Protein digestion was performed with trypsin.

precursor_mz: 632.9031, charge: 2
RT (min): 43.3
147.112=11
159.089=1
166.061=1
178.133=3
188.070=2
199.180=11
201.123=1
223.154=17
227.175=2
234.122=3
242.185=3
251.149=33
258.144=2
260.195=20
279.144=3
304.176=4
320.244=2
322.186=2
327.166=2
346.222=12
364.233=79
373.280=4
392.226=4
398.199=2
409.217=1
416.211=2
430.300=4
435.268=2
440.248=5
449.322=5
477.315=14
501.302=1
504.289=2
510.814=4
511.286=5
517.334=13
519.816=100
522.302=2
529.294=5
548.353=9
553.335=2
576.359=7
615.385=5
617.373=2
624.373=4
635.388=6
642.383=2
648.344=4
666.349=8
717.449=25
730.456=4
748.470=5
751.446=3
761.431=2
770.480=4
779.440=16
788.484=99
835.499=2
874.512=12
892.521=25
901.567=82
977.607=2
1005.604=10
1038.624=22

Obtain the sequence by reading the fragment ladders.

Neutral precursor mass: 1263.792 Da, from m/z 632.9031 at charge 2+.

Starting from water plus a proton (19.018), the y series reads from the C-terminus:
y1 147.112: +128.094 = K
y2 260.195: +113.083 = L/I
y3 373.280: +113.085 = L/I
y4 430.300: +57.020 = G
y5 517.334: +87.034 = S
y7 717.449: +200.115 = a gap that may be L/I + S, or T + V (this step gives no order)
y8 788.484: +71.035 = A
y9 901.567: +113.083 = L/I
y10 1038.624: +137.057 = H
End of the y ladder to MH+: 226.17 = possibly L/I + L/I

The b series goes from the N-terminus, and its starting value is a proton (1.007):
b2 227.175: +226.168 = possibly L/I + L/I
b3 364.233: +137.058 = H
b4 477.315: +113.082 = L/I
b5 548.353: +71.038 = A
b6 635.388: +87.035 = S
b7 748.470: +113.082 = L/I
b8 835.499: +87.029 = S
b9 892.521: +57.022 = G
b10 1005.604: +113.083 = L/I
Final b -> MH+ less water: 241.18 = a gap that may be K + L/I (this step gives no order)

Putting the steps together: [226.168 Da]HLASLSGLLK. This is not a full sequence. I and L are not distinguished.

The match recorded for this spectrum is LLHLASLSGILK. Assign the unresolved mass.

The gap of 226.168 is LL, calculated 226.168.
Peptide mass: 1263.791 Da (calculated).

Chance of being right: 99%
Assignments:
- 147.112: y1
- 199.180: a2
- 201.123: int. SL
- 223.154: int. LH-CO
- 227.175: b2
- 242.185: y2-H2O
- 251.149: int. LH
- 258.144: int. LSG
- 260.195: y2
- 322.186: int. HLA
- 346.222: b3-H2O
- 364.233: b3
- 373.280: y3
- 409.217: int. HLAS
- 430.300: y4
- 435.268: int. LHLA
- 449.322: a4
- 477.315: b4
- 510.814: y10-H2O^2+
- 517.334: y5
- 519.816: y10^2+
- 548.353: b5
- 576.359: y11^2+
- 617.373: b6-H2O
- 635.388: b6
- 717.449: y7
- 730.456: b7-H2O
- 748.470: b7
- 770.480: y8-H2O
- 788.484: y8
- 835.499: b8
- 874.512: b9-H2O
- 892.521: b9
- 901.567: y9
- 977.607: a10
- 1005.604: b10
- 1038.624: y10